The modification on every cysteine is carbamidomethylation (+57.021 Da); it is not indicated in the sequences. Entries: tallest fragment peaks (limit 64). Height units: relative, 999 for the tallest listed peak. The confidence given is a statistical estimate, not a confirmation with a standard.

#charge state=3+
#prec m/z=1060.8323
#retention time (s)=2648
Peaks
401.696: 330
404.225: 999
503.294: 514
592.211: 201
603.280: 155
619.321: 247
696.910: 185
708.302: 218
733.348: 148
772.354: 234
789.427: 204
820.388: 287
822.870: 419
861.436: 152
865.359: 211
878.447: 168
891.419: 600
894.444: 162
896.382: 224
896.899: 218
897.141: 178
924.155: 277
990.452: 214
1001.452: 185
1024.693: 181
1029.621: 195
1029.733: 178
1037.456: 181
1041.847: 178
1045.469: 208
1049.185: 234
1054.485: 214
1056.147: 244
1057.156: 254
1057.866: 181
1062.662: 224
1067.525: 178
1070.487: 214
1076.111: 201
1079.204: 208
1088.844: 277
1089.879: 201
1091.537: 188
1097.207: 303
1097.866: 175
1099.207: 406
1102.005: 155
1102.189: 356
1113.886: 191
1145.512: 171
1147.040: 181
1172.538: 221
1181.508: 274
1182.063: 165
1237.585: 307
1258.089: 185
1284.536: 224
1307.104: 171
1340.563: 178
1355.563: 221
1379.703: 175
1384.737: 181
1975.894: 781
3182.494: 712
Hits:
- GSTTMQTLASLNPSFTGM[+15.9949]GEM[+15.9949]AFDAVVTQR (confidence 90%)
Modified residues: oxidation on M18 and oxidation on M21
Molecular formula: C133H214N36O48S3
Error: +5.6 ppm
Intensity explained: 31%
Backbone bonds with an ion: 10 of 29
From protein: 3-ketoacyl-CoA thiolase (CCNA_00075, A0A0H3C565)
Location: 210-239
Precursor neutral mass: 3179.475 Da
Order taken from the database: G1-T7, P13-F15, G17-V26, T28-R30
Peak identities: y3 404.225, y4 503.294, y14(2+) 772.354, b8 820.388, y15(2+) 822.870, b9 891.419, y19(2+) 1045.469, b11 1091.537, y20(2+) 1102.005, y21(2+) 1145.512, y22-17(2+) 1172.538, y23(2+) 1237.585, y18 1975.894

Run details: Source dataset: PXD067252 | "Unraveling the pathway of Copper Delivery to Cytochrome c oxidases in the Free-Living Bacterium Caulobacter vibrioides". Source organism: Caulobacter vibrioides NA1000. Recorded for this sample: strain: NA1000; material: whole cells. enzyme=trypsin. Recorded on timsTOF Pro.